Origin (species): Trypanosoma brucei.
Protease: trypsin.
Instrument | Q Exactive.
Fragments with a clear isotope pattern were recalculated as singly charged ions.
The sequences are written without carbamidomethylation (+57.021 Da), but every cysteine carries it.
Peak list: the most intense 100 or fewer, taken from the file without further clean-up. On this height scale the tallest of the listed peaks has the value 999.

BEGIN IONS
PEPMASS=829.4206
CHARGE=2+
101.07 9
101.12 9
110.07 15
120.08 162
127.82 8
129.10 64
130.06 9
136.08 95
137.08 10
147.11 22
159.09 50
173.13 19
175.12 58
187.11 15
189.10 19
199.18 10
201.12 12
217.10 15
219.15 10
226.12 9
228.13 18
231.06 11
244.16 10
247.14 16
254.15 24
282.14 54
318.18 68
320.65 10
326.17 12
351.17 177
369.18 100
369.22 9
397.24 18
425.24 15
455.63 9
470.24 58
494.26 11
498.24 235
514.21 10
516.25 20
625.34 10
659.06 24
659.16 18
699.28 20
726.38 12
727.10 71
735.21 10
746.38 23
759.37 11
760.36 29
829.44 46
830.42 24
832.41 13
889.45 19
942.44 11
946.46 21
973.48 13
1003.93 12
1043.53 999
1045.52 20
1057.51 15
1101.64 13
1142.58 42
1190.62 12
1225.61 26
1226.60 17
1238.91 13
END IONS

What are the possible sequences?
[-17.0265]-QGISFVPGYTEALHR, 0.99

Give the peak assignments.
- imm(Q), 101.07
- imm(H), 110.07
- imm(F), 120.08
- imm(Y), 136.08
- imm(Y) isotope, 137.08
- internal IS-CO, 173.13
- y1, 175.12
- internal IS, 201.12
- internal FV-CO, 219.15
- internal FV, 247.14
- a3, 254.15
- b3, 282.14
- b4-H2O, 351.17
- b4, 369.18
- b5-H2O, 498.24
- b5, 516.25
- y5, 625.34
- y6, 726.38
- y7, 889.45
- y8, 946.46
- y9, 1043.53
- y10, 1142.58

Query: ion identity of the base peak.
m/z 1043.53 corresponds to y9, i.e. the last 9 residues (PGYTEALHR), charge 1+.

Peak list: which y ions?
y1, y5, y6, y7, y8, y9 and y10.

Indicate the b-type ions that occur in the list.
b3, b4 and b5.